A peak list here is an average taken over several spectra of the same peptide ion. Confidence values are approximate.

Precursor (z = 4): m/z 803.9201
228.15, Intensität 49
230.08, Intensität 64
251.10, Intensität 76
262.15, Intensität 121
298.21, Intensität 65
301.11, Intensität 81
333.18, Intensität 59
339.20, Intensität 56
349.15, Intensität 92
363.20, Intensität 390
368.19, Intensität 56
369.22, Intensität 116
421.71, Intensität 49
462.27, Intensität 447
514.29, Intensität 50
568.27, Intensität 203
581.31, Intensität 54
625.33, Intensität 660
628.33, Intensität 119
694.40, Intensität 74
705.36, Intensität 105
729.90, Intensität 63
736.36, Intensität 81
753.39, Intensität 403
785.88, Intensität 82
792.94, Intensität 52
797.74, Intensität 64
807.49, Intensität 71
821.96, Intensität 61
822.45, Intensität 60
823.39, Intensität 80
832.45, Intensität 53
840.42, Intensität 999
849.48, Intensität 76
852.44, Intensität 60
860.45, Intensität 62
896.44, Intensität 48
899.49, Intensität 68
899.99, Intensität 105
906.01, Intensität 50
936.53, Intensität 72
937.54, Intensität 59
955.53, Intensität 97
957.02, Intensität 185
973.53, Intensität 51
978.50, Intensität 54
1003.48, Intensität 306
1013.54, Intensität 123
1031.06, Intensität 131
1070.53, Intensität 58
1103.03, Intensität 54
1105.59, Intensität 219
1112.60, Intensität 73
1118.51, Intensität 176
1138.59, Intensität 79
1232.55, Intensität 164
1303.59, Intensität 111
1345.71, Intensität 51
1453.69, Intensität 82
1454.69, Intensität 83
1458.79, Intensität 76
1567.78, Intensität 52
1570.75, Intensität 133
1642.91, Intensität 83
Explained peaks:
262.15: y2
363.20: y3
462.27: y4
625.33: y5
753.39: y6
840.42: y7
1003.48: y8
1118.51: y9
1232.55: y10
1303.59: y11
1570.75: y14
785.88: y14(2+)
298.21: b3
514.29: b5
860.45: b8
973.53: b9
1642.91: b15
821.96: b15(2+)
906.01: b17(2+)
1105.59: b21(2+)
736.36: y6-NH3
368.19: y6-H2O(2+)
823.39: y7-NH3
832.45: a8
230.08: internal ND
251.10: internal YS
301.11: internal AND
339.20: internal PAVA
568.27: internal PAVAND
822.45: b15(2+) M+1
Hits: {"AIIDTAQFLKEQGKVPAVANDYSQYVTSR": "99%"}
Calculated mass: 3211.6513 Da; Explained intensity: 67%; Cleavages seen: 16 of 28; Species: Escherichia coli; Stretches of unproven order: A1-I3, D4-T5, A6-F8, K10-V15, P16-A17, S28-R29

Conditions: Organism: Escherichia coli. How were the ions fragmented? By HCD.